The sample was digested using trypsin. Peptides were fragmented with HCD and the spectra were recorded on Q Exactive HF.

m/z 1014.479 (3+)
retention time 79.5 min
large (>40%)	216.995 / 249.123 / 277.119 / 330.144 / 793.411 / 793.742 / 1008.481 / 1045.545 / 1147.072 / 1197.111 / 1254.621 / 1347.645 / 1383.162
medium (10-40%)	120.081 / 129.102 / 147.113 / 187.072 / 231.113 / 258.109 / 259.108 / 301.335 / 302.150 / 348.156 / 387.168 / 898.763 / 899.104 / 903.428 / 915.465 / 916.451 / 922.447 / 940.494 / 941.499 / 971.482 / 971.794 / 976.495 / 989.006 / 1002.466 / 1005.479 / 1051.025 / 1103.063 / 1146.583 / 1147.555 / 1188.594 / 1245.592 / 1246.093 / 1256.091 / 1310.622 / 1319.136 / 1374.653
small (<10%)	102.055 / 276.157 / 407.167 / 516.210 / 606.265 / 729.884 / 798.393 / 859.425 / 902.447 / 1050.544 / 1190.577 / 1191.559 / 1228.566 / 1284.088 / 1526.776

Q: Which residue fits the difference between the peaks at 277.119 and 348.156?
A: Gap 71.037: alanine (A), residue mass 71.037.

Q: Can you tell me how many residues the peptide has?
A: Length: 26 residues.

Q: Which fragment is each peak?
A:
249.123 → a2
1347.645 → y23²⁺
1254.621 → y21²⁺
1383.162 → y24²⁺
1008.481 → prec-H2O³⁺
277.119 → b2
1197.111 → y20²⁺
330.144 → b3-H2O
1045.545 → y17²⁺
899.104 → y23³⁺+i
1319.136 → b23²⁺
922.447 → y24³⁺
1146.583 → y19²⁺
1246.093 → b22-H2O²⁺
989.006 → y16²⁺
259.108 → b2-H2O
258.109 → QE internal
120.081 → immonium F
1310.622 → b23-NH3²⁺
898.763 → y23³⁺
187.072 → GE internal
147.113 → y1
1103.063 → y18²⁺
915.465 → y15²⁺
387.168 → b4-H2O
129.102 → y1-H2O
1245.592 → y21-H2O²⁺
1188.594 → y20-NH3²⁺
348.156 → b3
1374.653 → b24-H2O²⁺
729.884 → y12²⁺
276.157 → y2
102.055 → a1
516.210 → b5-H2O

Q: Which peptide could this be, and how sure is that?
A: EFAGEDTSDLFLEERETALRQAQEEK
Probability correct: 0.99